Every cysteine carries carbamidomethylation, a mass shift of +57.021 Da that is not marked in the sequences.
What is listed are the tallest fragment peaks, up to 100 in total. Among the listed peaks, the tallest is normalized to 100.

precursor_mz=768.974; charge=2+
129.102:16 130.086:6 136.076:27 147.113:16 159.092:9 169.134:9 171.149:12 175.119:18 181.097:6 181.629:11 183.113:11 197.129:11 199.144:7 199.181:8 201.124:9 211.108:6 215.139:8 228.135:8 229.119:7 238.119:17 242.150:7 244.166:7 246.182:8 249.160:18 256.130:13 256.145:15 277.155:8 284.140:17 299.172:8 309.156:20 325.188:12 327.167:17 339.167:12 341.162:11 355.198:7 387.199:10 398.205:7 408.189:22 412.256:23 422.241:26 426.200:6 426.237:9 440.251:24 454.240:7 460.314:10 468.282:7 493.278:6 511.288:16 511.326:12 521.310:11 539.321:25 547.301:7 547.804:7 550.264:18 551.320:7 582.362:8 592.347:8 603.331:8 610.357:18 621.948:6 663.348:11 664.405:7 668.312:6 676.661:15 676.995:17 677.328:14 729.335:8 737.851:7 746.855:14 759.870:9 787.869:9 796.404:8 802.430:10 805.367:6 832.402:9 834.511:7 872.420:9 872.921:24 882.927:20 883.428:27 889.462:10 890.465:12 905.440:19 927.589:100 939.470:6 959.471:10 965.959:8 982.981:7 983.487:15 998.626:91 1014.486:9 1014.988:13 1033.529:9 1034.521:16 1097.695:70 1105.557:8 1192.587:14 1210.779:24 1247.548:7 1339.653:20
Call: GPTALVAPASVITIVK, probability 99%
Mods: none; Formula: C71H125N17O20; Calculated monoisotopic mass: 1535.9287 Da; Explained intensity: 42%; Bonds covered: 8 of 15; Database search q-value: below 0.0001; Order not fixed by the main ion series: G1-T3, P8-I12, T13-I14
What each peak is: 129.102 = y1-H2O | 130.086 = y1-NH3 | 147.113 = y1 | 228.135 = a3 | 238.119 = b3-H2O | 246.182 = y2 | 256.130 = b3 | 299.172 = a4 | 309.156 = b4-H2O | 327.167 = b4 | 355.198 = int PASV | 412.256 = a5 | 422.241 = b5-H2O | 440.251 = b5 | 460.314 = y4 | 468.282 = int PASVI | 511.326 = a6 | 521.310 = b6-H2O | 539.321 = b6 | 582.362 = a7 | 592.347 = b7-H2O | 610.357 = b7 | 927.589 = y9 | 998.626 = y10 | 1097.695 = y11 | 1210.779 = y12

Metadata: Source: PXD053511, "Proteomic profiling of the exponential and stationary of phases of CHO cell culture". Organism: Cricetulus griseus. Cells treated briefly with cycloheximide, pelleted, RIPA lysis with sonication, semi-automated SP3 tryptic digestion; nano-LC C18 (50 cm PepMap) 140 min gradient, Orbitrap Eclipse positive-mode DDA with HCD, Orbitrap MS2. The protein sample was treated with trypsin for digestion. Instrument: Orbitrap Eclipse, HCD.